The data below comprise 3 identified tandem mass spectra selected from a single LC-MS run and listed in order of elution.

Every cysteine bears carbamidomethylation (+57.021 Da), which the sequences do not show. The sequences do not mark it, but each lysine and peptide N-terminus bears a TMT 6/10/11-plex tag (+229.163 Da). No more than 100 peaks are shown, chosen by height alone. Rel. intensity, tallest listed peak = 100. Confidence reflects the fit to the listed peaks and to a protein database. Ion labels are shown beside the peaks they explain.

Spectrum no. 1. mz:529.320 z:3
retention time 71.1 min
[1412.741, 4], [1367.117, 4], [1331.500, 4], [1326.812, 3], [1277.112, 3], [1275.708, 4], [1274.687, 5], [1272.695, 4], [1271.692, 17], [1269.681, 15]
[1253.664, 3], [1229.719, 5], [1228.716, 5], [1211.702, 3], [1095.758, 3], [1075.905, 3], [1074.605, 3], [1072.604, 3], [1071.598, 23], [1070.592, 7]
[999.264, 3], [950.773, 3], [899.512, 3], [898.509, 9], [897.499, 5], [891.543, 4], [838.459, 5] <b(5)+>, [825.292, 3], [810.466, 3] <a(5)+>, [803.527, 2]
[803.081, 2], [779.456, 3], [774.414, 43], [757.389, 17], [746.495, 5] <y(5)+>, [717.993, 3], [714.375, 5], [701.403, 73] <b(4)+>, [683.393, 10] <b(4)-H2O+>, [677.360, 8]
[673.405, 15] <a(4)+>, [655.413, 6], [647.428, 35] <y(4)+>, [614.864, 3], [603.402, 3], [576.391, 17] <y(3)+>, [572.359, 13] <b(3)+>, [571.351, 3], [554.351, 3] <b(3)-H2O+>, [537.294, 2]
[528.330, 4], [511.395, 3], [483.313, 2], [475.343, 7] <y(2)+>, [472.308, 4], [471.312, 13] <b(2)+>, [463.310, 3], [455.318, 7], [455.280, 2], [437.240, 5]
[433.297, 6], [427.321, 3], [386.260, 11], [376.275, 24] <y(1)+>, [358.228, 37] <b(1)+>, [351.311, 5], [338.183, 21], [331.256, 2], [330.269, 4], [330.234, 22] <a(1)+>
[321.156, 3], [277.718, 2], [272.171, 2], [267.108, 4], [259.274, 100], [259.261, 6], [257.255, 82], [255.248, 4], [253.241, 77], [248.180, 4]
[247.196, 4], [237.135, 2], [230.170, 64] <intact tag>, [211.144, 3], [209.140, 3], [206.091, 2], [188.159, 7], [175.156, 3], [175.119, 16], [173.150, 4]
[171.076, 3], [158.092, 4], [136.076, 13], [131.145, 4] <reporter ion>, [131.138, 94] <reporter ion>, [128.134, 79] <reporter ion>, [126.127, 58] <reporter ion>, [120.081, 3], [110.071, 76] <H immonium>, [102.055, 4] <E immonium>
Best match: QITEHVATVK with an M+2 precursor (0.90)

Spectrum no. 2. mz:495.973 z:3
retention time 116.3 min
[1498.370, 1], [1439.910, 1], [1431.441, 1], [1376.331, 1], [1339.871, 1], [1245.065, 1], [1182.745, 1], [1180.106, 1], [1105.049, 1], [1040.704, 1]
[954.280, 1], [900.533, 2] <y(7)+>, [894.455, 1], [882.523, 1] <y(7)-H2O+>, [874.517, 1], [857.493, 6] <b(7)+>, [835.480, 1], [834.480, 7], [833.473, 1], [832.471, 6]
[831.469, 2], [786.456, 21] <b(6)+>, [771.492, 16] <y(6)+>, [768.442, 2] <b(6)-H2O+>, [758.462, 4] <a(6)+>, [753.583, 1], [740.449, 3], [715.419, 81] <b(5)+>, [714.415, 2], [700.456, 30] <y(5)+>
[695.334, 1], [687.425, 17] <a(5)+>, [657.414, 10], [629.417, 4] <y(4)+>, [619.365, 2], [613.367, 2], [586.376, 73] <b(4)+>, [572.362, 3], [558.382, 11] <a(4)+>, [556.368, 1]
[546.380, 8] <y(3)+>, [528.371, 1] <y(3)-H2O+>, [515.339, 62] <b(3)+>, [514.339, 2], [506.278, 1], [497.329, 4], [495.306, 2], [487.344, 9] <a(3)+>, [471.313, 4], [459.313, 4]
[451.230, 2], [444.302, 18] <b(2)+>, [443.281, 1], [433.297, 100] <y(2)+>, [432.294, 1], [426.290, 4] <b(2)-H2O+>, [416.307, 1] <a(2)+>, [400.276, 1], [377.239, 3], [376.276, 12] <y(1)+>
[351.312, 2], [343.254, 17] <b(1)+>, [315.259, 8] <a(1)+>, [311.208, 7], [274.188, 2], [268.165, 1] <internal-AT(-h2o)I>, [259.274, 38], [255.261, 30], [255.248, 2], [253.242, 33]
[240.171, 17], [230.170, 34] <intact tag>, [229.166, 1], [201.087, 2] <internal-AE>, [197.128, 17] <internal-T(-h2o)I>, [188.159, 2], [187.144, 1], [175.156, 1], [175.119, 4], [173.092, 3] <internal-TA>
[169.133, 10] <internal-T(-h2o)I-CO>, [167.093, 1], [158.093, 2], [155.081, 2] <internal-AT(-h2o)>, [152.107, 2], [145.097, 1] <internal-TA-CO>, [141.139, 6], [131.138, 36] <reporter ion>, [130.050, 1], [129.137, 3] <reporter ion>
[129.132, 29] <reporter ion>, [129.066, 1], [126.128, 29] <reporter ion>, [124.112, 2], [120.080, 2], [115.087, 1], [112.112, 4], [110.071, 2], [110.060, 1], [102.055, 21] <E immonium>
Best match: ITAAEAAT(-h2o)IGK (0.90)

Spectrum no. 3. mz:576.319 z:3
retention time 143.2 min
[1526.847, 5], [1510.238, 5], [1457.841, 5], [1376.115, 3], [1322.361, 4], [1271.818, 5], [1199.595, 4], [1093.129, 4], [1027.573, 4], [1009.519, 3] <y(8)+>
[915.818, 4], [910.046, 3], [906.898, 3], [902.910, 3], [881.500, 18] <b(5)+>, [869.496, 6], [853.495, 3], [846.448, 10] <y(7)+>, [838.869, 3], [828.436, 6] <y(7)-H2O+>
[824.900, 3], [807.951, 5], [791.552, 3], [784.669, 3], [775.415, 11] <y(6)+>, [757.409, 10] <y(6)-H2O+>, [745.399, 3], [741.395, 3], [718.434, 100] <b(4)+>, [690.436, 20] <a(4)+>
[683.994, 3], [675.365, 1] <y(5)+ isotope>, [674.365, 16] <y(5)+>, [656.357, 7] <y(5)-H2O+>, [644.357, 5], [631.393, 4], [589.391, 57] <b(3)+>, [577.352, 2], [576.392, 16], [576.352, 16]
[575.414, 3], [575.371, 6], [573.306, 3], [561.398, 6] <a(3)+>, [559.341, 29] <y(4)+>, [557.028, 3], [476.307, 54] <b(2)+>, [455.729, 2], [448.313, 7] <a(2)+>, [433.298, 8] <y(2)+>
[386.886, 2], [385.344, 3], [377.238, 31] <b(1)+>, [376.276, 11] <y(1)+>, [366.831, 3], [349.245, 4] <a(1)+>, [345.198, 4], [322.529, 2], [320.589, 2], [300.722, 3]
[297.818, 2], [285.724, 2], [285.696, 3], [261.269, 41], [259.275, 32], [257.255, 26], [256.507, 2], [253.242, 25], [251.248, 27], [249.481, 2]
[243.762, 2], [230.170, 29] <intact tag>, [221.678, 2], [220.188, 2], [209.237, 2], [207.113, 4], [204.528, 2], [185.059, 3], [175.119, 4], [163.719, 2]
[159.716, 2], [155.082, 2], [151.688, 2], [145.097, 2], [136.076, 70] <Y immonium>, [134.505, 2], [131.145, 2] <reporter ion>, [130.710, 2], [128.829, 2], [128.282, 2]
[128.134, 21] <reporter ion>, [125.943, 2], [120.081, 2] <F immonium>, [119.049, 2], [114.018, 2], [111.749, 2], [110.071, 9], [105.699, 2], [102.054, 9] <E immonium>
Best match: FVIEYATDGS(-h2o)GK (0.85)

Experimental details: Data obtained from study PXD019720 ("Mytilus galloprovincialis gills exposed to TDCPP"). In terms of species, the sample is from Mytilus galloprovincialis. Sample conditions: run type: fraction series; material: gills; mixed conditions: control, solvent control (acetone) and TDCPP 10 µg/L at 7 and 28 days; extract: high pH reversed-phase peptide fraction; fraction: fraction 5. Digestion enzyme: trypsin. MS/MS acquired on LTQ Orbitrap Elite.